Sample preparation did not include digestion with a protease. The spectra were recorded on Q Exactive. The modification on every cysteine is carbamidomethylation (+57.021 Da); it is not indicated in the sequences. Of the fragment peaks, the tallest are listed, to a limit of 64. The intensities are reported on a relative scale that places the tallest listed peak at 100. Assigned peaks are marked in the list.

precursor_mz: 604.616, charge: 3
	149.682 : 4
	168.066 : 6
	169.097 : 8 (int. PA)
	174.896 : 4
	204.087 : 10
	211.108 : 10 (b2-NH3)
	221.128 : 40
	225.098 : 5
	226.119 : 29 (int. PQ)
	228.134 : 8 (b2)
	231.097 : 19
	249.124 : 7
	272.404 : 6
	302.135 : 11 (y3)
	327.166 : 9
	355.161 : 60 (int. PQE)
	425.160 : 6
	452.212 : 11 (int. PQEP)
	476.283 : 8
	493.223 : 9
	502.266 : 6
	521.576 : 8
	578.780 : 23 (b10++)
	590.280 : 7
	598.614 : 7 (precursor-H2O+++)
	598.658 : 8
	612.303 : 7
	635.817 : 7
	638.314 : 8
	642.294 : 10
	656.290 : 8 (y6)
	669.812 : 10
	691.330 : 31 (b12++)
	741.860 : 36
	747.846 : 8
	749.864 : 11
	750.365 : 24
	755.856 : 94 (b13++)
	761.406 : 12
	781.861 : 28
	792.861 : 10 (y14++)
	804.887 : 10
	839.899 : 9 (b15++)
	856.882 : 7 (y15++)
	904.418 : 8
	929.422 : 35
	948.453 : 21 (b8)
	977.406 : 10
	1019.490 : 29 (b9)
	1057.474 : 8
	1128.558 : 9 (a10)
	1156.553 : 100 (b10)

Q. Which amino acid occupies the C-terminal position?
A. Aspartate (D).

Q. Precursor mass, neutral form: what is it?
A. 1810.826 Da, from (m/z − 1.00728) × 3.

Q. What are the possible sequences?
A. VQANRYSEAHPQEPAD [0.98]

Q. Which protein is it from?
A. Sulfhydryl oxidase 1 (Qsox1, Q8BND5, Mus musculus), residues 419 to 434.

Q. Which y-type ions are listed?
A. y3, y6, y14 and y15.